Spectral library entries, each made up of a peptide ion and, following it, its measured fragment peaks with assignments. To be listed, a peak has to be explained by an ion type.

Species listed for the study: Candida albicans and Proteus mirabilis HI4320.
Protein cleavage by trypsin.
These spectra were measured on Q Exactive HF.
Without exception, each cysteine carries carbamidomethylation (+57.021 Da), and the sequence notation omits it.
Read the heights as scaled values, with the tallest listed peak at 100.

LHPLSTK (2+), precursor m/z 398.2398
129.102; 44 y1-H2O / 130.086; 23 y1-NH3 / 147.113; 44 y1 / 183.149; 43 int PL-CO / 189.088; 5 int ST / 201.123; 4 int LS / 211.144; 27 int PL / 223.155; 49 a2 /
230.150; 5 y2-H2O / 248.161; 22 y2 / 251.150; 100 b2 / 280.165; 10 int PLS-H2O / 298.176; 20 int PLS / 317.181; 9 y3-H2O / 330.192; 6 b3-H2O / 335.192; 59 y3 /
448.275; 13 y4 / 545.329; 65 y5
Assignment confidence: 0.99